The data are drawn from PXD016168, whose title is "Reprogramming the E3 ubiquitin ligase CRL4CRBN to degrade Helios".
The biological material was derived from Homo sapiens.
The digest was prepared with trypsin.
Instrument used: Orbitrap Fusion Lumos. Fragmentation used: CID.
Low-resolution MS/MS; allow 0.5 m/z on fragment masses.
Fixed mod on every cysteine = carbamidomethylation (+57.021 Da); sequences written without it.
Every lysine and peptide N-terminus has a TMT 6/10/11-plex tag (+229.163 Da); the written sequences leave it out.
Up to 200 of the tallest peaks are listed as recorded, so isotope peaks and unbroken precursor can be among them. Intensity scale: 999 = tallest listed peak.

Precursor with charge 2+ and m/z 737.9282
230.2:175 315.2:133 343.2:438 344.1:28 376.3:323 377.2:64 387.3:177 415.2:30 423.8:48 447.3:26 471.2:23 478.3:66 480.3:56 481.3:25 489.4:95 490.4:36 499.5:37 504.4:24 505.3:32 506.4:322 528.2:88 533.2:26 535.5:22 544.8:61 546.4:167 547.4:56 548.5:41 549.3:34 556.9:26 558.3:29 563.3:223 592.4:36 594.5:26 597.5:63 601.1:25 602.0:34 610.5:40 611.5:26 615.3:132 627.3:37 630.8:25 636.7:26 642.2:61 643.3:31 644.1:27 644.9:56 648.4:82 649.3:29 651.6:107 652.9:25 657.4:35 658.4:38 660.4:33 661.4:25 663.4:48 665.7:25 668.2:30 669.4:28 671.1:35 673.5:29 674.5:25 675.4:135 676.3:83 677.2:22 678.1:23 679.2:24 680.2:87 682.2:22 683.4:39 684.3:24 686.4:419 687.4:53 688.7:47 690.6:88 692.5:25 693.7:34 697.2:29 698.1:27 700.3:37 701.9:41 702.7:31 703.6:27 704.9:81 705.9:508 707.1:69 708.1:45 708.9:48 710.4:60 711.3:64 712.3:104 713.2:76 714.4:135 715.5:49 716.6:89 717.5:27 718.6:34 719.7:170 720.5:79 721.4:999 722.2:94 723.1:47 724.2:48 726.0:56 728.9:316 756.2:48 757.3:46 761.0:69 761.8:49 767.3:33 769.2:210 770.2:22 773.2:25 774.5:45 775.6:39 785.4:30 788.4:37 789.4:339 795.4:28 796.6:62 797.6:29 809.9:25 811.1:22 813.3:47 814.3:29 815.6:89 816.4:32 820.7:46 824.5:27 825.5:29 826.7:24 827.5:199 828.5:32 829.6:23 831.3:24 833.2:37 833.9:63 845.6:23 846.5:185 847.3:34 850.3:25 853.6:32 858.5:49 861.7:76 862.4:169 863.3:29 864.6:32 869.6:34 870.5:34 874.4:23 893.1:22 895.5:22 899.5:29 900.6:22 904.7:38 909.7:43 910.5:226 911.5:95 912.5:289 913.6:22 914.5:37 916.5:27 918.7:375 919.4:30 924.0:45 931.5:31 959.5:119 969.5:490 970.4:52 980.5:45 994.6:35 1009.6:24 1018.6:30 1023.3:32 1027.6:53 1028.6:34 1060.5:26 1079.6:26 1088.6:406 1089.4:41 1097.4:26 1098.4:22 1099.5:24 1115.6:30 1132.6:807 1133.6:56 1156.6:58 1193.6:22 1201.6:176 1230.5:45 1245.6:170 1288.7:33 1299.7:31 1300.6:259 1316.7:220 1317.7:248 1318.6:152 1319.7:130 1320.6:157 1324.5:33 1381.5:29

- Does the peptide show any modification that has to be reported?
  None.

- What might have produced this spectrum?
  1. LYGPEGLELVR | confident

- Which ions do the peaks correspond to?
  315.2,a1+
343.2,b1+
387.3,y3+
478.3,a2+
506.4,b2+
563.3,b3+
660.4,b4+
686.4,y6+
687.4,y6+ isotope
728.9,precursor-H2O++
789.4,b5+
815.6,y7+
816.4,y7+ isotope
846.5,b6+
847.3,b6+ isotope
912.5,y8+
913.6,y8+ isotope
959.5,b7+
969.5,y9+
970.4,y9+ isotope
1088.6,b8+
1089.4,b8+ isotope
1115.6,y10-NH3+
1132.6,y10+
1133.6,y10+ isotope
1201.6,b9+
1300.6,b10+

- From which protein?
  Interferon regulatory factor 8 (IRF8, Q02556), residues 241 to 251.

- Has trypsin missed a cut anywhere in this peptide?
  No missed sites.